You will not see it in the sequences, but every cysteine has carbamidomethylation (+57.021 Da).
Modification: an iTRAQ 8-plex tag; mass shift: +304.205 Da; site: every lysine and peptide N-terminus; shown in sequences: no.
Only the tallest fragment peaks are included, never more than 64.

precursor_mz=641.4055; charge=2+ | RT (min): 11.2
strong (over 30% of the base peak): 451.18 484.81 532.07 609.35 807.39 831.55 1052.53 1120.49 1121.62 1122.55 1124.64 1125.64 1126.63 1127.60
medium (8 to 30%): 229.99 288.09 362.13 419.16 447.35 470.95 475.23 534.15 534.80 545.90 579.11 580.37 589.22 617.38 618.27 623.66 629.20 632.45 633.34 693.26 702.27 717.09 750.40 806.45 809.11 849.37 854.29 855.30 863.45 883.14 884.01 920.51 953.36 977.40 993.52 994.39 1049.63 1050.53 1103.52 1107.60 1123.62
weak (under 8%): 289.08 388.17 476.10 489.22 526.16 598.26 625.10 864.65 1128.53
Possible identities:
- GIGLGEK: highly likely, 90%
Modified residues: only the fixed ones
Calculated mass: 1280.7914 Da
Mass error: +4.0 ppm
Bond coverage: 5 of 6
Neutral mass: 1280.796 Da
Order not fixed by the main ion series: L4-G5
Labelled peaks:
451.18 → y1
580.37 → y2
750.40 → y4
807.39 → y5
920.51 → y6
362.13 → b1
475.23 → b2
532.07 → b3
702.27 → b5
831.55 → b6
447.35 → a2
632.45 → prec-H2O++
476.10 → b2 isotope

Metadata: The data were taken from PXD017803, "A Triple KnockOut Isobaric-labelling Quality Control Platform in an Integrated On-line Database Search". Organism of origin: Saccharomyces cerevisiae. Digestion of the proteins employed trypsin. The fragments were produced by CID. Fragments were measured at unit resolution, so match them within 0.5 m/z.